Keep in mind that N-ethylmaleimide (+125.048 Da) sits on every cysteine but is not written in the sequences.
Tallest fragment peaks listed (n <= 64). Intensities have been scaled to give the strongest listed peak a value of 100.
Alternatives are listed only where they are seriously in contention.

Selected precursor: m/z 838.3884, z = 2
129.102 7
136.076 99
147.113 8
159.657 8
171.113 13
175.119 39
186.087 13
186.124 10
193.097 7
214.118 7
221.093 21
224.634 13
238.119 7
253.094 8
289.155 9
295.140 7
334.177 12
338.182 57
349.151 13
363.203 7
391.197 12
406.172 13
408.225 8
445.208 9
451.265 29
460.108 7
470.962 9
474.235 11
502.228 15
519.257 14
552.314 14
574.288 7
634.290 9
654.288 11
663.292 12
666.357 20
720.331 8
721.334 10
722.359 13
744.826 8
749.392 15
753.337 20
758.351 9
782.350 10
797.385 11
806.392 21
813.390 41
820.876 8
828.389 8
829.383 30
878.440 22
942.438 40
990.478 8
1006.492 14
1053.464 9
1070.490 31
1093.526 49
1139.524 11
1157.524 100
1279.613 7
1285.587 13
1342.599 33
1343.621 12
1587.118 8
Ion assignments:
ion	m/z
y1	175.119
y2	338.182
y3	451.265
y4	552.314
y5	666.357
y6	813.390
y7	942.438
y8	1070.490
y9	1157.524
y10	1285.587
y11	1342.599
y12++	753.337
b2	171.113
b3	334.177
b4	391.197
b5	519.257
y6-CH4SO	749.392
y7-CH4SO	878.440
y8-CH4SO	1006.492
y8-NH3	1053.464
y9-CH4SO	1093.526
y9-H2O	1139.524
y10-H2O++	634.290
y11-NH3++	663.292
y12-CH4SO++	721.334
y12-NH3++	744.826
b5-NH3	502.228
a4	363.203
prec-CH4SO++	806.392
prec-H2O++	829.383
internal GQ	186.087
internal GY-CO	193.097
internal GY	221.093
internal YGQ	349.151
internal GYGQ	406.172
imm Y	136.076
Best candidate: LGYGQSQEM[Oxidation]NTLYR
Conf.: confident, 99%
Modified residues: oxidation on M9; Mass error: -2.9 ppm; Bond coverage: 12 of 13; Observed mass: 1674.762 Da

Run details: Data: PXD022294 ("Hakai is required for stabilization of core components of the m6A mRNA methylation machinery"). Species: Drosophila melanogaster. Conditions of this sample: strain: S2R+; material: cells; genotype: control knockdown (lacZ dsRNA). Proteins were cut into peptides with trypsin. Spectra were recorded on Q Exactive Plus using HCD fragmentation.